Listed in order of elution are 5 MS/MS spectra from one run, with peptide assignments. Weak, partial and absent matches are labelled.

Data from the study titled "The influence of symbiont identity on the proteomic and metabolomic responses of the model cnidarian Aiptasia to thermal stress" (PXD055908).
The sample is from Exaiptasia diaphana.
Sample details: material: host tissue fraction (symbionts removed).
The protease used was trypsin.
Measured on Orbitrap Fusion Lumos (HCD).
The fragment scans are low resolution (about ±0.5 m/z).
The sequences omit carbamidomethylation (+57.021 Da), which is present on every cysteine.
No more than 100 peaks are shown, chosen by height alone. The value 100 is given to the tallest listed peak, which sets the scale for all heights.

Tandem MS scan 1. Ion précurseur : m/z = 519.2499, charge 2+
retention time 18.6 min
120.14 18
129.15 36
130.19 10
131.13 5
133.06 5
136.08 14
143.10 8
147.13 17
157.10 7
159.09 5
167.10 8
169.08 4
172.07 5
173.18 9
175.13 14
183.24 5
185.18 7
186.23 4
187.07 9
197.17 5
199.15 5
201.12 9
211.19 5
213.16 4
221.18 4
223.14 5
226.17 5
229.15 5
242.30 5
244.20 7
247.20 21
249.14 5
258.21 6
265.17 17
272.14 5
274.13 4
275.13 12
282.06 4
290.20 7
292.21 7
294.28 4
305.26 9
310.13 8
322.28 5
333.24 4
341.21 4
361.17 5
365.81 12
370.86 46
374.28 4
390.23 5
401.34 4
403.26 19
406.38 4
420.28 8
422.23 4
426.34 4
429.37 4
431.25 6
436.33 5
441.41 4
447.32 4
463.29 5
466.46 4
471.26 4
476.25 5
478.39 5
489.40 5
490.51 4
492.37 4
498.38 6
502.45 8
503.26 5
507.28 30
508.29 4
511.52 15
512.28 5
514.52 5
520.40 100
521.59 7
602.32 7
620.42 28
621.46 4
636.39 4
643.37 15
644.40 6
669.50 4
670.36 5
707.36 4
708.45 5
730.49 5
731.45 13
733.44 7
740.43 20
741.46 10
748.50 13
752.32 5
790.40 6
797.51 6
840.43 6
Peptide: unidentified

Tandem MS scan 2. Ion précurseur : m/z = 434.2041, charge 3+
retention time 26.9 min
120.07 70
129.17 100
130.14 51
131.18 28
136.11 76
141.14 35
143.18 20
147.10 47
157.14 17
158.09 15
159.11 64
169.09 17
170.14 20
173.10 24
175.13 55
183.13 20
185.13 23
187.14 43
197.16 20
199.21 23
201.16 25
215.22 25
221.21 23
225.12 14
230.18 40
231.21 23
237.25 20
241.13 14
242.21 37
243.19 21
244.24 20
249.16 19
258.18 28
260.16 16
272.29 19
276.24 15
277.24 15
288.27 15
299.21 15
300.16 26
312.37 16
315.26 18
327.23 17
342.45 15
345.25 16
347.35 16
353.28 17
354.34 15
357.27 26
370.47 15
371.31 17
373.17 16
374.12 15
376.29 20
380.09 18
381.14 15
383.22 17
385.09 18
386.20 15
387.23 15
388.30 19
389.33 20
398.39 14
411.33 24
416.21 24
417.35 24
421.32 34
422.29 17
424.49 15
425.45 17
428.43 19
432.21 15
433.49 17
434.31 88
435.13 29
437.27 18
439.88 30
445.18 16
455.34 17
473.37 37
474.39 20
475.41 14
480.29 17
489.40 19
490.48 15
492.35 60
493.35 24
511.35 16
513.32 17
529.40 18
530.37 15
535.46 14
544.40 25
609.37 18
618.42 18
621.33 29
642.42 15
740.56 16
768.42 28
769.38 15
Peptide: not identified

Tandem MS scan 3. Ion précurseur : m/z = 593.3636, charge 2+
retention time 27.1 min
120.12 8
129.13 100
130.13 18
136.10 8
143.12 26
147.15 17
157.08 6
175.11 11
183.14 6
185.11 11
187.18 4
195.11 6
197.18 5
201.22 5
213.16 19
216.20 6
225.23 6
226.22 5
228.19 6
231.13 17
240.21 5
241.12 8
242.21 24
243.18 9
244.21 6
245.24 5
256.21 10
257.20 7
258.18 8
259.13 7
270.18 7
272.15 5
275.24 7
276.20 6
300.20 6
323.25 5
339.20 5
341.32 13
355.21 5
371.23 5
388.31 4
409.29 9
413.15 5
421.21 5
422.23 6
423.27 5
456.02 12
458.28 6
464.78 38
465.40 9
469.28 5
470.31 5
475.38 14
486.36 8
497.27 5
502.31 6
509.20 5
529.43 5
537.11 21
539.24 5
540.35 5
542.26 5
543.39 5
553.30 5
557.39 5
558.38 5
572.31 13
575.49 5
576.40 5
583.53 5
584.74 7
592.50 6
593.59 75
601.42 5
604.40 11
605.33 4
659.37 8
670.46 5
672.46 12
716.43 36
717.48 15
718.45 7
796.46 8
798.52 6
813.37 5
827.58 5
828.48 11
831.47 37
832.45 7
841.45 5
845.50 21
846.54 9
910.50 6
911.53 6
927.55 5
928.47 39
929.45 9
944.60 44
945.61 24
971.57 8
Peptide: LKVQIESLQK - 0.99
Formula: C53H96N14O16 | Calculated mass: 1184.7129 Da | Residues the ladder does not order: none
Ions assigned: y1-H2O at 129.13, y1 at 147.15, b2-NH3 at 225.23, b2 at 242.21, y2-NH3 at 258.18, y2 at 275.24, b3-H2O at 323.25, b3 at 341.32, y3-NH3 at 371.23, y3 at 388.31, y4-NH3 at 458.28, b4 at 469.28, y4 at 475.38, y9++ at 537.11, y5 at 604.40, y5 iso1 at 605.33, y6 at 717.48, y6 iso1 at 718.45, b7 at 798.52, y7-H2O at 827.58, y7-NH3 at 828.48, y7 at 845.50, y7 iso1 at 846.54, y8-NH3 at 927.55, y8 at 944.60, y8 iso1 at 945.61

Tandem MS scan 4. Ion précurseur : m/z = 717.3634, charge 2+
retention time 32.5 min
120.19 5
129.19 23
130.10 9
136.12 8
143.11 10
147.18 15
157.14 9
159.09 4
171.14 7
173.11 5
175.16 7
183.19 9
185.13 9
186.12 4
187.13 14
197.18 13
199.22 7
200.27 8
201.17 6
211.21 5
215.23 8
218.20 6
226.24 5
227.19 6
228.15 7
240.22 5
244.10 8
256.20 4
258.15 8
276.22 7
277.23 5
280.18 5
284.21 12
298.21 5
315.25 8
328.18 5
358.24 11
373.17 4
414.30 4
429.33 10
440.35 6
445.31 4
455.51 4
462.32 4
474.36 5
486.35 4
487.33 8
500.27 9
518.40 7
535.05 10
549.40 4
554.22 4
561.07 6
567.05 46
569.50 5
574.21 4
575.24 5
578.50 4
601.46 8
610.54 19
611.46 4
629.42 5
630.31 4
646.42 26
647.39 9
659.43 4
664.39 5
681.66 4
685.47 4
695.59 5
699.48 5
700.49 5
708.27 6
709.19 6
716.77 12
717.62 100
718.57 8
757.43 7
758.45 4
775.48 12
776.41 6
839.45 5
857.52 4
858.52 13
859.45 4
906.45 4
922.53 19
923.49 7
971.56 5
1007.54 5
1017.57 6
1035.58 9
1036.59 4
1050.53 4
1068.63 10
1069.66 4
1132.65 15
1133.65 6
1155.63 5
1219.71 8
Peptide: ITSPLM[+15.9949]EPSSVEK - 0.99
Formula: C61H104N14O23S | Calculated mass: 1432.7119 Da | Residues the ladder does not order: I1-T2, S10-V11
Ions assigned: y1-H2O at 129.19, y1 at 147.18, a2 at 187.13, b2-H2O at 197.18, b2 at 215.23, y2 at 276.22, b3-H2O at 284.21, y3-NH3 at 358.24, y4-NH3 at 445.31, y4 at 462.32, y9++ at 518.40, y5 at 549.40, y10++ at 567.05, y11++ at 610.54, y6-NH3 at 629.42, y6 at 646.42, y6 iso1 at 647.39, b6 at 659.43, y7-H2O at 757.43, y7 at 775.48, y7 iso1 at 776.41, y8 at 922.53, y8 iso1 at 923.49, y9-H2O at 1017.57, y9 at 1035.58, y9 iso1 at 1036.59, y10 at 1132.65, y10 iso1 at 1133.65, y11 at 1219.71

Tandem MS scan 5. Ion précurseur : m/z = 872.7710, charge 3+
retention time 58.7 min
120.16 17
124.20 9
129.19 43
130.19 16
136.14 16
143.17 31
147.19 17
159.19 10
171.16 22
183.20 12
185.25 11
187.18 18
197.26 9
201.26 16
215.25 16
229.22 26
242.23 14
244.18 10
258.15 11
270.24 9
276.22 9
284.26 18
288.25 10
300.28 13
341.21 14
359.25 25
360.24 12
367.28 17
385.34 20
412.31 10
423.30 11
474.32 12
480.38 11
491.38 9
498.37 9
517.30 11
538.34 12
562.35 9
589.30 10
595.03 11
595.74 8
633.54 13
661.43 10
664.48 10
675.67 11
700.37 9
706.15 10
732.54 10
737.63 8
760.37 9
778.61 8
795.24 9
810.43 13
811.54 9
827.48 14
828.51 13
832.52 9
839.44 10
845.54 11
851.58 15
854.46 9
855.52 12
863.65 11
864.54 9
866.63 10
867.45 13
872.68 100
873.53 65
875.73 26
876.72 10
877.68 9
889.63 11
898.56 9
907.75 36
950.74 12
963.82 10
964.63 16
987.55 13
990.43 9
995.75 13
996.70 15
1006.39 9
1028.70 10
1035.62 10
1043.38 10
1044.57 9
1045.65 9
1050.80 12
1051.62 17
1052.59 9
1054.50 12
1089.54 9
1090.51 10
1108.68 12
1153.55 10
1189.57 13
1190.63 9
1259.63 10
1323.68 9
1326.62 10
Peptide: none found